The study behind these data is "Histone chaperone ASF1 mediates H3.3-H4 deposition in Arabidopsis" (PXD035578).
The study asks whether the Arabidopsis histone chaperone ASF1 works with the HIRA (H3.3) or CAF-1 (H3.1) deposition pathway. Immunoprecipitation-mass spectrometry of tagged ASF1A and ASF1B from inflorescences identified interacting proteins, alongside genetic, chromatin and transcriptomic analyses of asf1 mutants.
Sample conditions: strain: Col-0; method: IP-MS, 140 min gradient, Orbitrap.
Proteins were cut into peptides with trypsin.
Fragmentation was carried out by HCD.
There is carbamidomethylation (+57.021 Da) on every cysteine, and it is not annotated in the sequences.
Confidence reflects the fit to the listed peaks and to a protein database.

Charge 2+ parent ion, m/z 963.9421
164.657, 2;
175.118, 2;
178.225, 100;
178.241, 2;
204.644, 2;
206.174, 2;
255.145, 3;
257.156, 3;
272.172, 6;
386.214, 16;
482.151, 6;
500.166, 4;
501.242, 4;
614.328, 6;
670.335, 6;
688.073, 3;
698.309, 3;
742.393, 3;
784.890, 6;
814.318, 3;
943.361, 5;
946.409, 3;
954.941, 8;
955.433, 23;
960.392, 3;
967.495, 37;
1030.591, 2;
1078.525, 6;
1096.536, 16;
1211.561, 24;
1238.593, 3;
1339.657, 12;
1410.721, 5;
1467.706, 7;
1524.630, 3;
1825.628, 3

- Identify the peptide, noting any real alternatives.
  QDDTGAKDEPQQLDNPR (99%)

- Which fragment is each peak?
  y1 175.118; y2-17 255.145; y2 272.172; y3 386.214; b5-17 500.166; y4 501.242; y5 614.328; y11(2+) 670.335; b7-18 698.309; y6 742.393; y14(2+) 784.890; b8-17 814.318; b9-17 943.361; prec-18(2+) 954.941; prec-17(2+) 955.433; b9 960.392; y8 967.495; y9-18 1078.525; y9 1096.536; y10 1211.561; y11 1339.657; y13 1467.706; b14-17 1524.630

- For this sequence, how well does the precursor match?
  From the calculated m/z, 963.9430, an error of -1.0 ppm follows.

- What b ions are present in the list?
  b9.